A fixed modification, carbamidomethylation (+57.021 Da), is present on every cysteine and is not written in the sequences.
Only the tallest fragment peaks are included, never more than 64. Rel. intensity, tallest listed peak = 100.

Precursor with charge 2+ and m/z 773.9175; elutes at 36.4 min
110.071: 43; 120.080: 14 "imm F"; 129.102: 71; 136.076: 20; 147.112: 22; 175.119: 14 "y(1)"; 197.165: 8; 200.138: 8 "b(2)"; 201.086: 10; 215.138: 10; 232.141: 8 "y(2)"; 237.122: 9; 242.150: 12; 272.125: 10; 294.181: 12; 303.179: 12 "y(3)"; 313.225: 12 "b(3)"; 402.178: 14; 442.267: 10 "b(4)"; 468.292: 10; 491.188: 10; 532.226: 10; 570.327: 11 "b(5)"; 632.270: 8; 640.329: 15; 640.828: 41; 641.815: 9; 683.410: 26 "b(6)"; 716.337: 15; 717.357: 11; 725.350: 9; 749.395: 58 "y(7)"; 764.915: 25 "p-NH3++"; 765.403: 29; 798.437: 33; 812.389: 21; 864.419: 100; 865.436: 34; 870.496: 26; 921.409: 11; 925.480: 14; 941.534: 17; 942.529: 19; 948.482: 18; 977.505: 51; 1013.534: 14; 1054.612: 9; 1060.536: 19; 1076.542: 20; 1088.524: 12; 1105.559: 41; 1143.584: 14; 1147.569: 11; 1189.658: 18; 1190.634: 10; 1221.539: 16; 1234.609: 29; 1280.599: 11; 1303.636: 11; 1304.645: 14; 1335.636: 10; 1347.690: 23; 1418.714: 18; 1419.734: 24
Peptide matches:
1. KALEQLNGFELAGR via the M+1 peak (confidence 90%)
Calculated mass: 1544.8311 Da
Order taken from the database: K1-A2, G8-L11

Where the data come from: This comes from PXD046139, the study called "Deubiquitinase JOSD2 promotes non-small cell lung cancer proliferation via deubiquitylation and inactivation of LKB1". The sample was sourced from Homo sapiens. Sample details: material: cell lysate affinity pull-down. Proteins were digested with trypsin. MS/MS on Q Exactive Plus, fragmentation by HCD.